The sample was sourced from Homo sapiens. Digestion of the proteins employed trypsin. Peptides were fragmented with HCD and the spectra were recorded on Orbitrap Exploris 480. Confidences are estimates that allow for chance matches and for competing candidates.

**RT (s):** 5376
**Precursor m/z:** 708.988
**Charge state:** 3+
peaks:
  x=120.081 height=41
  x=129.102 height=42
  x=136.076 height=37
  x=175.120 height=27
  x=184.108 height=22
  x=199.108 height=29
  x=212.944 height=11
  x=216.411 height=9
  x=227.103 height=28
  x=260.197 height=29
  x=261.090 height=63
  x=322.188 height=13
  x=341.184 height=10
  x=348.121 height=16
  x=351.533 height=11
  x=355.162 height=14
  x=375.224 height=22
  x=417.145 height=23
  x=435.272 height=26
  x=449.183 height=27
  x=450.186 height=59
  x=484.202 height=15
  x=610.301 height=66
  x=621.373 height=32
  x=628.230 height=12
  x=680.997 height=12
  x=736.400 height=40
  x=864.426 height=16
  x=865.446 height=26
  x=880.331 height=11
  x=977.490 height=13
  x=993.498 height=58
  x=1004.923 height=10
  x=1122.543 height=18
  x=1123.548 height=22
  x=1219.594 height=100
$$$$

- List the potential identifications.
  [Acetyl]-AM[Oxidation]SSGGSGGGVPEQEDSVLFR (99%)

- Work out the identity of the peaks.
  120.081 (immonium F), 175.120 (y(1)), 199.108 (internal PE-CO), 227.103 (internal PE), 261.090 (b(2)), 322.188 (y(2)), 348.121 (b(3)), 355.162 (internal PEQ), 417.145 (b(4)-H2O), 435.272 (y(3)), 484.202 (internal PEQE), 610.301 (y(10)(2+)), 621.373 (y(5)), 736.400 (y(6)), 865.446 (y(7)), 993.498 (y(8)), 1122.543 (y(9)), 1123.548 (y(9)+i), 1219.594 (y(10))

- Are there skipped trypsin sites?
  It has none.

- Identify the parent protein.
  Survival motor neuron protein (SMN1, Q16637), residues 2 to 22.